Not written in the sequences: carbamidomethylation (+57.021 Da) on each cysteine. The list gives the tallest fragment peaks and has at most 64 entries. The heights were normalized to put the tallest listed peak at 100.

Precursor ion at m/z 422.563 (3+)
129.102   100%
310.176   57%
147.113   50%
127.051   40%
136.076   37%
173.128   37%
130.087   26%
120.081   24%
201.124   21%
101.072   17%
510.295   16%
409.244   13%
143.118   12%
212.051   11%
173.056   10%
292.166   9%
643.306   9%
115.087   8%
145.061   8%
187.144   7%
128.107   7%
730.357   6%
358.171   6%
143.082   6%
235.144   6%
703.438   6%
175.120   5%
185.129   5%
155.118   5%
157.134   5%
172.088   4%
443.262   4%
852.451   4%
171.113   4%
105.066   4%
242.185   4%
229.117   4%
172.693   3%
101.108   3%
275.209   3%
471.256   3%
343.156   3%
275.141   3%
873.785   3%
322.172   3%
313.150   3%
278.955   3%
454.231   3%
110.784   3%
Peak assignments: y1 +K = 147.11; y2 +Y = 310.18; y3 +V = 409.24; y4 +T = 510.30; y8 = 852.45; b2 +GD = 173.06; b7 = 643.31; y1-H2O = 129.10; y1-NH3 = 130.09; y2-H2O = 292.17; b7-H2O++ = 313.15; a2 = 145.06; KDGG internal = 358.17; imm(K) = 101.11; imm(Y) = 136.08
Likeliest peptide: GDLKDGGITVYK, confident, 99%
Chemical formula: C56H92N14O19; Intensity explained: 56%; Backbone bonds with an ion: 7 of 11; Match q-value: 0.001

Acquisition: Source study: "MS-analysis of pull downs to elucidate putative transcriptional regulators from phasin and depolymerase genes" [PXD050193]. Organism of origin: Cupriavidus necator H16. Promoter pull-down assays with crude protein extracts of a Ralstonia eutropha (Cupriavidus necator) H16-derived PHA copolymer-producing strain were used to find putative transcriptional regulators of the phasin gene phaP1 and the depolymerase genes phaZ3 and phaZ5. Extracts came from the growth phase (24 h, basal PHA) and the PHA-accumulation phase (72 h) on canola oil. Conditions of this sample: strain: Re2058/pCB113 (derived from H16); material: promoter pull-down eluate from crude protein extract; medium: mineral salts medium with canola oil and urea; treatment: promoter DNA pull-down. Digestion protease: trypsin. Instrument used: Q Exactive HF. These are deconvoluted peaks, so an ion of higher charge, the precursor included, can appear at its 1+ m/z.